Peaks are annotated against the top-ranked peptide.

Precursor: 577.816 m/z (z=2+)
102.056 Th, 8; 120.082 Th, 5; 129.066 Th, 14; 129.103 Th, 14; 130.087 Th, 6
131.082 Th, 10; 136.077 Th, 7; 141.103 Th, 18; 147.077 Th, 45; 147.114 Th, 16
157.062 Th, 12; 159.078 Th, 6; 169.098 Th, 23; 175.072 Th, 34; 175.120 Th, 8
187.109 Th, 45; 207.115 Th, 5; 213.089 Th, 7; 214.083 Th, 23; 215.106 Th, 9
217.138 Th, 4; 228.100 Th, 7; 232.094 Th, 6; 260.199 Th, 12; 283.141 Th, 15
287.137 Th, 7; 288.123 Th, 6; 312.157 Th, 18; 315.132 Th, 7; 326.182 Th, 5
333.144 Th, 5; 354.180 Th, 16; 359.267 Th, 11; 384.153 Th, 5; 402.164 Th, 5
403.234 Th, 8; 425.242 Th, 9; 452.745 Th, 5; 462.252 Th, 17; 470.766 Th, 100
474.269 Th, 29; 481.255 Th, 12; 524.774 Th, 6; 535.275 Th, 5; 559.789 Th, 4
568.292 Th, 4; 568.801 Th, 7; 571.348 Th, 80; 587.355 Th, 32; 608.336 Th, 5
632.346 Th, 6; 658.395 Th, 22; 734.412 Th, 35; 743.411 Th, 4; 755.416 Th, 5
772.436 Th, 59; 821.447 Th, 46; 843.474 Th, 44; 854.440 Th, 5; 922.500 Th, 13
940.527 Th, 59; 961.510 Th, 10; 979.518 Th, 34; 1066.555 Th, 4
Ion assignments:
m/z 175.120: y1 +R
m/z 403.234: y3 +VE
m/z 474.269: y4 +A
m/z 587.355: y5 +L
m/z 658.395: y6 +A
m/z 772.436: y7 +N
m/z 843.474: y8 +A
m/z 940.527: y9 +P
m/z 470.766: y9²⁺
m/z 215.106: b2 +DV
m/z 312.157: b3 +P
m/z 287.137: y2-NH3
m/z 755.416: y7-NH3
m/z 462.252: y9-NH3²⁺
m/z 187.109: a2
m/z 141.103: internal-PA-CO
m/z 169.098: internal-PA
m/z 283.141: internal-PAN
m/z 354.180: internal-PANA
m/z 102.056: E immonium
Peptide call: DVPANALAVER (0.99)
Modified residues: none
Matched intensity: 49%
Backbone bonds with an ion: 8 of 10
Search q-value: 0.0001
Protein: Bifunctional protein GlmU (glmU, A0A8S0WVV4)
Location: 428-438
Species: Acididesulfobacillus acetoxydans
Residues whose order the peaks leave open: D1-V2, V9-E10
Another precursor seems to contribute: SSGTSYPDVLK, charge 2, m/z 577.29; its peaks: y1 147.114, b2 175.072, b3 232.094, y2 260.199, b4 333.144, y3 359.267, y5 571.348, y6 734.412, y7 821.447, y8 922.500, y9 979.518, y10 1066.555

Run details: Sample species: Acididesulfobacillus acetoxydans. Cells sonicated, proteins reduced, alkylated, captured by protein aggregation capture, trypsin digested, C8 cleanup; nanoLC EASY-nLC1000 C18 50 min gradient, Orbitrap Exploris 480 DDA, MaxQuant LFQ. The sample: strain: DSM 29876; material: cells; medium: anoxic basal medium with glycerol and yeast extract; time: mid-exponential phase; treatment: sulfate as electron acceptor (20 mM sulfate). Digestion protease: trypsin. Data were collected with HCD fragmentation on Orbitrap Exploris 480.